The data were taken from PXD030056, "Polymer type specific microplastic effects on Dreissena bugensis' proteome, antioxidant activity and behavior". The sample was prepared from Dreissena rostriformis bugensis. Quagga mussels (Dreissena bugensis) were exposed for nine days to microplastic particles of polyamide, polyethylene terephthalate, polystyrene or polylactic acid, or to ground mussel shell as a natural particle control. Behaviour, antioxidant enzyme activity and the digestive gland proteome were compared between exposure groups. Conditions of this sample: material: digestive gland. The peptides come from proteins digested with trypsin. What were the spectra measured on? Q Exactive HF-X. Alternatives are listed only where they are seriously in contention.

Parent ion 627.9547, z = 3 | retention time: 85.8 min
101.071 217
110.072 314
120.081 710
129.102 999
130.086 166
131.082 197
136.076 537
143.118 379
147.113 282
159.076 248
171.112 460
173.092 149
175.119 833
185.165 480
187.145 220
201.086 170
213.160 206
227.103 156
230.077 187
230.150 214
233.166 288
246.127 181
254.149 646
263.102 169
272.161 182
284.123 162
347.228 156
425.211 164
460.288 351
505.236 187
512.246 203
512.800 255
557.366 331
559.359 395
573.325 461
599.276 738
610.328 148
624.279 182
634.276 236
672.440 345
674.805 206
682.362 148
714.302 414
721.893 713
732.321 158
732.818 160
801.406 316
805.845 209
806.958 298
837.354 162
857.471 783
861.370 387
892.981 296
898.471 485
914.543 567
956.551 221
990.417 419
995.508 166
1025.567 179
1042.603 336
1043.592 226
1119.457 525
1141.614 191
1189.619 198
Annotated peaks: 175.119 (y1), 425.211 (y3), 512.246 (y4), 599.276 (y5), 714.302 (y6), 861.370 (y7), 990.417 (y8), 1119.457 (y9), 624.279 (y10^2+), 674.805 (y11^2+), 732.321 (y12^2+), 805.845 (y13^2+), 159.076 (b2), 272.161 (b3), 254.149 (b3-18), 131.082 (a2), 120.081 (immonium F), 136.076 (immonium Y), 732.818 (y12^2+ M+1)
ID: GTLFDTKEEFDSSYSR
Probability correct: 99%
PTMs: none | Elemental formula: C82H120N20O31 | Calculated monoisotopic mass: 1880.8428 Da | Precursor error: -0.3 ppm | Matched intensity: 34%